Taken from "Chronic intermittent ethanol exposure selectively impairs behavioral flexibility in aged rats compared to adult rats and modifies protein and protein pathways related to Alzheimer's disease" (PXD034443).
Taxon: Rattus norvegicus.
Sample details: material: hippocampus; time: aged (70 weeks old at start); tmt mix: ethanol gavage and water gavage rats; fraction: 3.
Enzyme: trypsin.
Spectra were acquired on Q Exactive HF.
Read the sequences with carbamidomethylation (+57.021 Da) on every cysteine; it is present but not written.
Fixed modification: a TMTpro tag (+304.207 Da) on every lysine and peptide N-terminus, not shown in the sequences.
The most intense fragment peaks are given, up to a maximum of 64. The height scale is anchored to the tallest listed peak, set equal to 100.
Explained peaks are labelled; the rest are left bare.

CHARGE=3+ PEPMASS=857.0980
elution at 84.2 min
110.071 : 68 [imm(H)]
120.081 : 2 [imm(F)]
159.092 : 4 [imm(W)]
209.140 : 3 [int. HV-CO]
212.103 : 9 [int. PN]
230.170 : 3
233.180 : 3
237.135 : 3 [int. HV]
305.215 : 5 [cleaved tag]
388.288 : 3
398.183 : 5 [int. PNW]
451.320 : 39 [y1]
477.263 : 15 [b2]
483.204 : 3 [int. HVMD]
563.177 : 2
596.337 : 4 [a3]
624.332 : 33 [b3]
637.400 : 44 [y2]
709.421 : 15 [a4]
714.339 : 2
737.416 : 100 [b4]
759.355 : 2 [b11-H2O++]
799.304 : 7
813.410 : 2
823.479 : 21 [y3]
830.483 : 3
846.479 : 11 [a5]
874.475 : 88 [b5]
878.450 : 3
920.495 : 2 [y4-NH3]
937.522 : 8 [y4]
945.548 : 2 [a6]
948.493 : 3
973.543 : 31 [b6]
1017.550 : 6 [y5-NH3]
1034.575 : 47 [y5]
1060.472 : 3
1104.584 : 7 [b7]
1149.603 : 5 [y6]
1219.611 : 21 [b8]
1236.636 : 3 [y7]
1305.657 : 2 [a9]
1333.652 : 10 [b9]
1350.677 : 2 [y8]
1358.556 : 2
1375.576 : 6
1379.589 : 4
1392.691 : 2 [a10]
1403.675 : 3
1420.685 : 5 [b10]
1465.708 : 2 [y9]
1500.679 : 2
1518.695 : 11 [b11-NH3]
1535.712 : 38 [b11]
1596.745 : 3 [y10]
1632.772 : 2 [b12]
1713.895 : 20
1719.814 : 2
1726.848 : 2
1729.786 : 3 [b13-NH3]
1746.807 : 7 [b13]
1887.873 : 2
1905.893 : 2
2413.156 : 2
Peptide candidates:
  GDFIHVMDNSDPNWWK (confidence 99%)
PTMs: only the fixed ones
Elemental formula: C105[13C]14H171N25[15N]4O32S
Calculated monoisotopic mass: 2568.2717 Da
Error: +0.2 ppm
Organism: Rattus norvegicus
Residues whose order the peaks leave open: G1-D2